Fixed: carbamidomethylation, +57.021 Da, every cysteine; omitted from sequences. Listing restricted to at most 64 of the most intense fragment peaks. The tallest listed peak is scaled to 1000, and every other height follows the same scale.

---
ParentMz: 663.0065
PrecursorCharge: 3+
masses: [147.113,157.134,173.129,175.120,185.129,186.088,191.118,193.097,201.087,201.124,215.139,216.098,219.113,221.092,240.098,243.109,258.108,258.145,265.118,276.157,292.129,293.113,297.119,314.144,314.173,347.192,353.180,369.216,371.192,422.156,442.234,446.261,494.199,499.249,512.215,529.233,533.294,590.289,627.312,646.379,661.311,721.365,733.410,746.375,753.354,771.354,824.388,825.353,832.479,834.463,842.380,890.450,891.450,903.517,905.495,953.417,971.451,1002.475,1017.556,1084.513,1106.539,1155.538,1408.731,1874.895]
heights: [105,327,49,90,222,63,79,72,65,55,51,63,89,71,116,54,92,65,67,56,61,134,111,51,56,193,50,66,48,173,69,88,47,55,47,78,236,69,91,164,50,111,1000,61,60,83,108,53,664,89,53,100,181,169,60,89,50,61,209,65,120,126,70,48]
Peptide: AIEQGQGSAQNAVSLSVAEK, probability 99%
Modifications: none | Theoretical neutral mass: 1986.0018 Da | Matched intensity: 66% | Bond coverage: 16 of 19 | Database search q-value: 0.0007 | Protein: Band 7 domain-containing protein (SMACR_03353, A0A8S8ZJN3) | Residues: 317-336 | Taxon: Sordaria macrospora | Order not fixed by the main ion series: A1-I2, G7-S8, A9-Q10
Identified fragments: {"y1": 147.11, "a2": 157.13, "int. SL-28": 173.13, "b2": 185.13, "int. QG": 186.09, "int. AE": 201.09, "int. SL": 201.12, "int. GSA": 216.10, "int. EQ-18": 240.10, "int. QN": 243.11, "int. EQ": 258.11, "y2-18": 258.15, "y2": 276.16, "int. QGQ": 314.14, "b3": 314.17, "y3": 347.19, "int. IEQ-18": 353.18, "int. IEQ": 371.19, "b4": 442.23, "y4": 446.26, "b5": 499.25, "y5": 533.29, "b6": 627.31, "y6": 646.38, "y7": 733.41, "b8-18": 753.35, "b8": 771.35, "b9-18": 824.39, "y8": 832.48, "y9": 903.52, "y10": 1017.56, "b11": 1084.51, "b12": 1155.54}

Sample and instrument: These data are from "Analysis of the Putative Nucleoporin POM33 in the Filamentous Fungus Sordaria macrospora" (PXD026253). The sample under study is from Sordaria macrospora. Enzyme used for proteolysis: trypsin. MS used: Q Exactive HF. Fragment peaks have been charge-reduced to 1+ wherever their charge could be determined.